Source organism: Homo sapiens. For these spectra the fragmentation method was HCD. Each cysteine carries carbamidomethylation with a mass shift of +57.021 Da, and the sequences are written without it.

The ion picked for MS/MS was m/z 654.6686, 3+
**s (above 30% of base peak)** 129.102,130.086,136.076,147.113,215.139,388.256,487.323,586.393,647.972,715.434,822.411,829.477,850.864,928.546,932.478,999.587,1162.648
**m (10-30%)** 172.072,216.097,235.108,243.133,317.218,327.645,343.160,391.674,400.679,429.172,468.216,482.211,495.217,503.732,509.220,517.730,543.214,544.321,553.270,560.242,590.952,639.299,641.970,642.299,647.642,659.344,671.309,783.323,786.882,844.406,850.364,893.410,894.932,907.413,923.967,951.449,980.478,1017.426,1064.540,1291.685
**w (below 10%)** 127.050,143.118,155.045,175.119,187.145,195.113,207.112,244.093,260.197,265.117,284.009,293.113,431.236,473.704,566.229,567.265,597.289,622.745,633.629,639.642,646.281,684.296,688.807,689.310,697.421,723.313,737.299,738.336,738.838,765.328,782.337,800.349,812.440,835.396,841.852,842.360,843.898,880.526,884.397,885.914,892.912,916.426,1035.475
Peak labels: y8 829.477 | y9 928.546 | y1 147.113 | y10 999.587 | y4 388.256 | y1-H2O 129.102 | y1-NH3 130.086 | y5 487.323 | y7 715.434 | y11 1162.648 | y6 586.393 | immonium Y 136.076 | y3 317.218 | b5 543.214 | b7-H2O++ 391.674 | b8++ 482.211 | b4 429.172 | b6 671.309 | y12 1291.685 | b9++ 517.730 | b9-NH3 1017.426 | internal-VNE 343.160 | b7-NH3 783.323 | internal-YA 235.108 | internal-NE-CO 216.097 | b7++ 400.679 | b6-NH3++ 327.645 | b9-NH3++ 509.220 | y2 260.197 | b13++ M+1 738.838 | b12++ M+1 689.310 | b13++ 738.336 | internal-NE 244.093 | b7 800.349 | b12++ 688.807 | internal-EY-CO 265.117 | b10++ 567.265 | internal-EY 293.113 | internal-YA-CO 207.112 | b7-H2O 782.337 | y7-H2O 697.421
First choice: (+43.01)-GNVDNKEYAVNEVVAGIK - 0.99
Mods: carbamylation on the N-terminus
Formula: C84H136N24O30
Calculated mass: 1960.9854 Da
Protein match: Mortality factor 4-like protein 2 (MORF4L2, Q15014)
Organism: Homo sapiens
Observed mass: 1960.984 Da